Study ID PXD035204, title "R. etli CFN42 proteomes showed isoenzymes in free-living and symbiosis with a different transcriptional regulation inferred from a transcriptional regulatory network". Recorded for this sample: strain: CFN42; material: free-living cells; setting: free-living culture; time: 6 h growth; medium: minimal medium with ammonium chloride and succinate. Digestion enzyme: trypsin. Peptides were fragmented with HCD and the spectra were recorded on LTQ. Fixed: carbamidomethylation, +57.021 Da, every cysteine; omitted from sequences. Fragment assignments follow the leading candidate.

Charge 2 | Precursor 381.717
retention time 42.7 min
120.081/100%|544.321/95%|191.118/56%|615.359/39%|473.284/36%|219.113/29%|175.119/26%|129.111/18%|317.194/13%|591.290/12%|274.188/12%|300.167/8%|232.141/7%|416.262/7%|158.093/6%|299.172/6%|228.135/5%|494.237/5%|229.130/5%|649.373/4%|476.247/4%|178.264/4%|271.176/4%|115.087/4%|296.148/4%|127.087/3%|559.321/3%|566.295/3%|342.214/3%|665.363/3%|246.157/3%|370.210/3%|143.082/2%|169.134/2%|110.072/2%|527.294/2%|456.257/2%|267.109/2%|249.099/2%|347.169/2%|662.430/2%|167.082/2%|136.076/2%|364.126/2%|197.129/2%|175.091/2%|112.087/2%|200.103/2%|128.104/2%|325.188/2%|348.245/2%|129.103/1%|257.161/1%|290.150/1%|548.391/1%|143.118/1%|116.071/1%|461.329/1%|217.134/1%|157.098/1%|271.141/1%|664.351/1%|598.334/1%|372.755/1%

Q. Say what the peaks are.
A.
175.119  y_1
246.157  y_2
317.194  y_3
416.262  y_4
473.284  y_5
544.321  y_6
615.359  y_7
219.113  b_2
290.150  b_3
347.169  b_4
158.093  y_1-NH3
229.130  y_2-NH3
300.167  y_3-NH3
456.257  y_5-NH3
527.294  y_6-NH3
598.334  y_7-NH3
191.118  a_2
115.087  int(AA-CO)
129.103  int(GV-CO)
143.082  int(AA)
157.098  int(GV)
200.103  int(AAG)
228.135  int(AGV)
299.172  int(AAGV)
112.087  imm(R-NH3)
120.081  imm(F)

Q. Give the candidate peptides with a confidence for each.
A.
1) FAAGVAAR	0.99

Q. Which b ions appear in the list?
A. b2, b3 and b4.

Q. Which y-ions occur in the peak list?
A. y1, y2, y3, y4, y5, y6 and y7.

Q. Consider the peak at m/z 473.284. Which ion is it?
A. m/z: 473.284 | Ion: y_5 | Description: the last 5 residues (GVAAR), charge 1+